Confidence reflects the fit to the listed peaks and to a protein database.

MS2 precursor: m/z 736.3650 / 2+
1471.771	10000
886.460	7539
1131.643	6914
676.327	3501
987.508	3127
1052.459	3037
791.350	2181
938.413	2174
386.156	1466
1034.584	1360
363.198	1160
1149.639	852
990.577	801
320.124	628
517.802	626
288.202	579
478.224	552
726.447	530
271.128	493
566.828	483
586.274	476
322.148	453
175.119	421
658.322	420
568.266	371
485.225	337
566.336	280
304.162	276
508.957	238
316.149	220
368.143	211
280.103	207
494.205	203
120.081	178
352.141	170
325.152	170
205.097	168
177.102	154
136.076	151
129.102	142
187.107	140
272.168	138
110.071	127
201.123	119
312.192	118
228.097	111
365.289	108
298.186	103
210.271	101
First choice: [+27.9949]-IEDVTPIPTDSTR - 90%
Formula: C62H102N16O25 | Calculated mass: 1470.7202 Da | Precursor mass error: -3.2 ppm | Bonds covered: 8 of 12 | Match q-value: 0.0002 | Protein: Small ribosomal subunit protein uS11 (RPS14, P46295) | Protein's organism: Chlamydomonas reinhardtii | Neutral mass: 1470.715 Da
Annotation:
  886.46 y8
  676.33 y6
  987.51 y9
  386.16 b3
  363.20 y3
  478.22 y4
  271.13 b2
  586.27 b5
  175.12 y1
  658.32 y6-H2O
  568.27 b5-H2O
  485.23 b4
  316.15 int. DVT
  368.14 b3-H2O
  312.19 int. TPI

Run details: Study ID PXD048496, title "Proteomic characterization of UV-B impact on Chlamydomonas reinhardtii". The biological source of the sample is Chlamydomonas reinhardtii. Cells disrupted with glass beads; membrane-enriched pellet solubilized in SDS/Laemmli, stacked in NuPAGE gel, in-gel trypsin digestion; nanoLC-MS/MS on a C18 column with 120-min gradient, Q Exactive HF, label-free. The protease here was trypsin. Instrument of acquisition: Q Exactive HF.